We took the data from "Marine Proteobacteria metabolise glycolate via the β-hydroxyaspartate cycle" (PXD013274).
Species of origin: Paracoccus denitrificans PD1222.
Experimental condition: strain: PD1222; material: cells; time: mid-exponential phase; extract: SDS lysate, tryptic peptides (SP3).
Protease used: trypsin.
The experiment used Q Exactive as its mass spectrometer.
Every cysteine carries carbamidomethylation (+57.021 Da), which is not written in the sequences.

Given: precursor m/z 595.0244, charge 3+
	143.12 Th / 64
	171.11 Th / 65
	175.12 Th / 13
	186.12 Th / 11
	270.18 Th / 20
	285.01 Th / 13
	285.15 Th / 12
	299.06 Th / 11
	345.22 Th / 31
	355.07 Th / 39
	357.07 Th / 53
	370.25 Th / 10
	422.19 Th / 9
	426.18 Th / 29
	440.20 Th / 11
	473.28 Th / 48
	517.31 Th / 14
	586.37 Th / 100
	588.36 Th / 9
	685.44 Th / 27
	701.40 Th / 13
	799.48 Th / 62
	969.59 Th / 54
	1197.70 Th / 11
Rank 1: AVVFGLGGIGLNVLQGLR (medium); else AVVFGLGGIGLNVIQGLR (very low)
Observed mass: 1782.051 Da
Annotated peaks, assuming the first:
- 143.12: a2+
- 171.11: b2+
- 175.12: y1+
- 270.18: b3+
- 285.15: internal-GLN
- 345.22: y3+
- 473.28: y4+
- 586.37: y5+
- 685.44: y6+
- 701.40: b8+
- 799.48: y7+
- 969.59: y9+
- 1197.70: b13+